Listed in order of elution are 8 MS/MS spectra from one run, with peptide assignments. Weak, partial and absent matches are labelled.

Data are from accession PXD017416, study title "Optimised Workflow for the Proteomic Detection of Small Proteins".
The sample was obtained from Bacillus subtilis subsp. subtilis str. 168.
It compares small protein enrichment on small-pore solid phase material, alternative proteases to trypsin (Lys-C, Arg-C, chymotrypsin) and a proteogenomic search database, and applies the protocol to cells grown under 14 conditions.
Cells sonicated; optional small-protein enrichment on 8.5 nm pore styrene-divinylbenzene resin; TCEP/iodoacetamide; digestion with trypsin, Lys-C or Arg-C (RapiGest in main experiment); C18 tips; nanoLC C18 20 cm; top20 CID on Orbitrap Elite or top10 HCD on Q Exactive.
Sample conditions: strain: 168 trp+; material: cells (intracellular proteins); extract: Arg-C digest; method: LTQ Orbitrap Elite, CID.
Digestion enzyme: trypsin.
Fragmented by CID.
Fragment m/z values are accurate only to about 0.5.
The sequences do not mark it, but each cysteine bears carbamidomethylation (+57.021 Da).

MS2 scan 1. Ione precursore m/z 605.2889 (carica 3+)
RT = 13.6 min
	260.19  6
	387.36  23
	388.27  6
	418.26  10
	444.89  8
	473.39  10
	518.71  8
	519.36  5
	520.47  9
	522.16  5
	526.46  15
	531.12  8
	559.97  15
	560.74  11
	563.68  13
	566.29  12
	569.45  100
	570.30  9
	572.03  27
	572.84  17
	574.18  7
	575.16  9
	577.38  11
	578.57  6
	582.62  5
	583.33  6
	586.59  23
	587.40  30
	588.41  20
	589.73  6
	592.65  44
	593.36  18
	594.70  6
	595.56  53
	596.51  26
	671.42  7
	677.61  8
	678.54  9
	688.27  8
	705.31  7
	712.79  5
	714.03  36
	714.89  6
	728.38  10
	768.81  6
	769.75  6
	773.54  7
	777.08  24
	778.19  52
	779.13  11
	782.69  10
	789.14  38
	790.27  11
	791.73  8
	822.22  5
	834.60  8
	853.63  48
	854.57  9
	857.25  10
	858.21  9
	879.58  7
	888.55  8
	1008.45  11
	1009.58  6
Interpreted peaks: 473.39 (y4), 773.54 (y7), 387.36 (y7²⁺), 888.55 (y8), 444.89 (y8²⁺), 526.46 (y9²⁺), 569.45 (y10²⁺), 678.54 (y12²⁺), 714.03 (y13²⁺), 778.19 (y14²⁺), 260.19 (b2), 671.42 (b12²⁺), 834.60 (b15²⁺)
Peptide candidates:
1) VCKACGSYN(deam)GKDINVK (98%)

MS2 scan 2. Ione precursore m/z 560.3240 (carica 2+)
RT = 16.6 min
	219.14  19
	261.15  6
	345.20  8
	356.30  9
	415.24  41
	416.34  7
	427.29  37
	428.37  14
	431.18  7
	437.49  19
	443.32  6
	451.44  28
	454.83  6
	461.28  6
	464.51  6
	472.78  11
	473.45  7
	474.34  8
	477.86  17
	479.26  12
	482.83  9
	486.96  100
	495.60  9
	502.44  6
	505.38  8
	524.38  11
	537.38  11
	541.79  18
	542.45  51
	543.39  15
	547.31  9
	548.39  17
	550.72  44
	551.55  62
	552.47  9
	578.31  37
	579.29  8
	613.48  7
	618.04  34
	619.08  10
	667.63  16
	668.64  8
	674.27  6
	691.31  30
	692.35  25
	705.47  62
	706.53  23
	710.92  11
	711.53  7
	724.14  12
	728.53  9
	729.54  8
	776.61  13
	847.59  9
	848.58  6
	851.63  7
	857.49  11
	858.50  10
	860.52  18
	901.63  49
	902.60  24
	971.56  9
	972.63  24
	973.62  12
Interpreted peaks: 219.14 (y2), 415.24 (y4), 578.31 (y5), 356.30 (b3), 443.32 (b4), 542.45 (b5), 705.47 (b6), 901.63 (b8), 451.44 (b8²⁺), 972.63 (b9), 486.96 (b9²⁺), 524.38 (b5-H2O), 551.55 (precursor-H2O²⁺), 416.34 (y4 M+1), 543.39 (b5 M+1), 579.29 (y5 M+1), 706.53 (b6 M+1), 902.60 (b8 M+1), 973.62 (b9 M+1)
Peptide candidates:
1) KKVSVYPVAQ(deam) (99%)

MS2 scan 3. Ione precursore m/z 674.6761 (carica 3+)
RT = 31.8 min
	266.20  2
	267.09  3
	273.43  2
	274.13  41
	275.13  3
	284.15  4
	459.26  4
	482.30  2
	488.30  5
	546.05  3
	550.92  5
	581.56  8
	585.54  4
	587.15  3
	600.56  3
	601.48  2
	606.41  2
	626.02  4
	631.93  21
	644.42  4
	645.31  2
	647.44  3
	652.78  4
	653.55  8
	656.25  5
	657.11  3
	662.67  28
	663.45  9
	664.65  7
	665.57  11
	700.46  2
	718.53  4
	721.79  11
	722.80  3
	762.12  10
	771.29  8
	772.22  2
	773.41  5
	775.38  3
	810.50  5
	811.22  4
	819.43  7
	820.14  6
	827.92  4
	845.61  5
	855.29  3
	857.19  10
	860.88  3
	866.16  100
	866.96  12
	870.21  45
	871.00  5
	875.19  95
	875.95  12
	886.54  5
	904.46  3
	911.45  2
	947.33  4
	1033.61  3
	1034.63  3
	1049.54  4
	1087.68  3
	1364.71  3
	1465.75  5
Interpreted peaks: 274.13 (y2), 459.26 (y8²⁺), 718.53 (y12²⁺), 762.12 (y13²⁺), 819.43 (y14²⁺), 870.21 (y15²⁺), 284.15 (b2), 587.15 (b5), 700.46 (b6), 581.56 (b10²⁺), 875.19 (b15²⁺), 656.25 (y5-H2O), 266.20 (b2-H2O), 267.09 (b2-NH3), 482.30 (b4-H2O), 866.16 (b15-H2O²⁺)
Peptide candidates:
1) (+26)-EKTDSLYIEGVSERDVR (85%)

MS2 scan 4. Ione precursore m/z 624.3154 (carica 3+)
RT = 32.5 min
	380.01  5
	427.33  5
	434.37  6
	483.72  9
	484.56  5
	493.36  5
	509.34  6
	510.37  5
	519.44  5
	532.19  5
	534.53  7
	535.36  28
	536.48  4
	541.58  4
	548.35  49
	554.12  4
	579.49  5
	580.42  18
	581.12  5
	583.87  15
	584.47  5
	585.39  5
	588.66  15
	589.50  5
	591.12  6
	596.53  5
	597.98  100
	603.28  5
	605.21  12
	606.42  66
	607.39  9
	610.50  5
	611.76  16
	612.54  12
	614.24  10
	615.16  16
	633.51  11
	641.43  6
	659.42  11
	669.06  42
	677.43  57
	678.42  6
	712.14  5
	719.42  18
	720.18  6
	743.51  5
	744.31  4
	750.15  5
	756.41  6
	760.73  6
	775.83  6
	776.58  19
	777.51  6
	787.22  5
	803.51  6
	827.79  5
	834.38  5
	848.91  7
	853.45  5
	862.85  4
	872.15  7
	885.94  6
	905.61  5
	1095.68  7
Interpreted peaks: 434.37 (y3), 535.36 (y4), 606.42 (y5), 677.43 (y6), 776.58 (y7), 905.61 (y8), 750.15 (y13²⁺), 872.15 (y15²⁺), 641.43 (b5), 853.45 (b7), 483.72 (b8²⁺), 1095.68 (b9), 548.35 (b9²⁺), 597.98 (b10²⁺), 633.51 (b11²⁺), 669.06 (b12²⁺), 719.42 (b13²⁺), 659.42 (y6-H2O), 493.36 (b4-NH3), 536.48 (y4 M+1), 607.39 (y5 M+1), 678.42 (y6 M+1), 777.51 (y7 M+1)
Peptide candidates:
1) KIMHMPDLQ(deam)VAATCVR (98%)

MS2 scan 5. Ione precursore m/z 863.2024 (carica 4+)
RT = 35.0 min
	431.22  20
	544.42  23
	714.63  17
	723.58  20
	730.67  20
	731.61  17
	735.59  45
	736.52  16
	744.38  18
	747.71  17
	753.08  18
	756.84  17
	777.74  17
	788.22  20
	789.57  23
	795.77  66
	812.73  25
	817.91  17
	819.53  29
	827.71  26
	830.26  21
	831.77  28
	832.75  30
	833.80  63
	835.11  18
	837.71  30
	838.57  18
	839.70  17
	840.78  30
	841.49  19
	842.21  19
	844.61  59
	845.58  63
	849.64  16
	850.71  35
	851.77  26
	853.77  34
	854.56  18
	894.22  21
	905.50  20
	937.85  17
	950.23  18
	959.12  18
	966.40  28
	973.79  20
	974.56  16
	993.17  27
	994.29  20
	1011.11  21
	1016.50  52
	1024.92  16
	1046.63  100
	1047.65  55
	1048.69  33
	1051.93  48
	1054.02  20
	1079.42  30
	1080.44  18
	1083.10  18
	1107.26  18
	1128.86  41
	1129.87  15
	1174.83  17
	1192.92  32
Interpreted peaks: 735.59 (y7), 850.71 (y8), 1046.63 (y10), 1174.83 (y11), 788.22 (y15²⁺), 837.71 (y16²⁺), 894.22 (y17²⁺), 1051.93 (y20²⁺), 1016.50 (y29³⁺), 831.77 (b16²⁺), 937.85 (b18²⁺), 1128.86 (b22-H2O²⁺), 1192.92 (b23-H2O²⁺), 736.52 (y7 M+1), 1047.65 (y10 M+1)
Peptide candidates:
1) NSSIQAKTTSISKDEAIVEATVKPVDASSLSDR via the M+2 peak (95%)

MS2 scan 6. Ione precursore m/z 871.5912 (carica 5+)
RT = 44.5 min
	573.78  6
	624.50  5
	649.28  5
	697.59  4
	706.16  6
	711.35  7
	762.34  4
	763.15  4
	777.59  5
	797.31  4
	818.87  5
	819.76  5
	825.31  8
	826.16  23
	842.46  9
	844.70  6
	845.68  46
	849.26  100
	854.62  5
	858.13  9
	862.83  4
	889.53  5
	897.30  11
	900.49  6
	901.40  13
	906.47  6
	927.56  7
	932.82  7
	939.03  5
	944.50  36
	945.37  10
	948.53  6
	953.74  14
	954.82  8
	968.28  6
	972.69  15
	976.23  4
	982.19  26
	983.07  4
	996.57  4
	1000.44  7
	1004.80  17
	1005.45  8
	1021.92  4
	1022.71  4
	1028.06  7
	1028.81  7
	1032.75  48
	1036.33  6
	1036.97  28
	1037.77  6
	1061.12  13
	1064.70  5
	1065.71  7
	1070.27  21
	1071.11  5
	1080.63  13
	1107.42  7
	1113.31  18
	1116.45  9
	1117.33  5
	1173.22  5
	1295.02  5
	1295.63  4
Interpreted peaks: 711.35 (y5), 927.56 (y7), 1116.45 (y18²⁺), 1173.22 (y19²⁺), 1295.02 (y21²⁺), 944.50 (y23³⁺), 982.19 (y24³⁺), 1070.27 (y26³⁺), 889.53 (b8), 1000.44 (b9-NH3)
Peptide candidates:
1) LPQEAVNHQETYLNQDELTSHIQ(deam)AYDEQMSEYMNKR (55%)
2) LPQEAVNHQETYLNQDELTSHIQAYDEQ(deam)MSEYMNKR (20%)
The site of the modification is ambiguous.

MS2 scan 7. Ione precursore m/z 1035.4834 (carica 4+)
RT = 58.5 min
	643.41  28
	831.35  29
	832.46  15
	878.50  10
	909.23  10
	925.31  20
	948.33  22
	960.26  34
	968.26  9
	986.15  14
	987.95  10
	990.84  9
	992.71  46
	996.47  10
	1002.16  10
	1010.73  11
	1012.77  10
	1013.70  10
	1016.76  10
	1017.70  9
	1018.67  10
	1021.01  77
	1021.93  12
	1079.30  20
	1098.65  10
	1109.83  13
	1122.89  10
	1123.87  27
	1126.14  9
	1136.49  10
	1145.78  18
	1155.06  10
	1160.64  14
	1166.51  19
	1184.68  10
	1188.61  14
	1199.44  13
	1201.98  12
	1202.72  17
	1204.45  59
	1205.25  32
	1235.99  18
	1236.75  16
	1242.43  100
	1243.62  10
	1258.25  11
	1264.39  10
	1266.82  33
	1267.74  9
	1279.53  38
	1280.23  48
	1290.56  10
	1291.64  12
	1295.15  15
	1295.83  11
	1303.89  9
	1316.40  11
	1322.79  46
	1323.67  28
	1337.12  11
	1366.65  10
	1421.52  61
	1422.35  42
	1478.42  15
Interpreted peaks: 643.41 (y5), 831.35 (y7), 960.26 (y8), 1366.65 (y12), 1079.30 (y18²⁺), 1136.49 (y19²⁺), 1201.98 (y20²⁺), 1266.82 (y21²⁺), 1421.52 (y24²⁺), 1204.45 (y30³⁺), 1322.79 (y33³⁺), 1184.68 (b10), 1166.51 (b10-H2O or y29³⁺), 832.46 (y7 M+1)
Peptide candidates:
1) TAEIINEYLHLPIVEMDDFKERDYGDAEGMPLEER via the M+1 peak (55%)
2) TAEIIN(deam)EYLHLPIVEMDDFKERDYGDAEGMPLEER (5%)

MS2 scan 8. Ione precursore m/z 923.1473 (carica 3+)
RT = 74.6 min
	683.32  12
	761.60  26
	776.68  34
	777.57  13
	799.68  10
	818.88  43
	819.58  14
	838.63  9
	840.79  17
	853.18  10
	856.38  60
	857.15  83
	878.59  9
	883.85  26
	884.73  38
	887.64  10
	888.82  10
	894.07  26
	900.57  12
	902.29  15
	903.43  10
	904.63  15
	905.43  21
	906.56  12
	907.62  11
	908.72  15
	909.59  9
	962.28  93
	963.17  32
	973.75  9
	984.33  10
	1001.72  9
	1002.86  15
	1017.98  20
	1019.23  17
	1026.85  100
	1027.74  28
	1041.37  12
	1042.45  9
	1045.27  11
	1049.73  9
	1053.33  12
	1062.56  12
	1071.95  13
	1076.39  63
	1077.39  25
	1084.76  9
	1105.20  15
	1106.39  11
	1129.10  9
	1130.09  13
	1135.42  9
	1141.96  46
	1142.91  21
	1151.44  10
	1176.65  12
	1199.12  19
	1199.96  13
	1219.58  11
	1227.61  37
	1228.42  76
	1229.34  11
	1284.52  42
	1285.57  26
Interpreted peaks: 1062.56 (y10), 776.68 (y14²⁺), 840.79 (y15²⁺), 962.28 (y18²⁺), 1026.85 (y19²⁺), 1076.39 (y20²⁺), 1141.96 (y21²⁺), 1199.12 (y22²⁺), 1227.61 (y23²⁺), 818.88 (y23³⁺), 1284.52 (y24²⁺), 902.29 (b9), 903.43 (b9 M+1)
Peptide candidates:
1) SLLGN(deam)MVEGVSKGFERGLELVGVGYR (60%)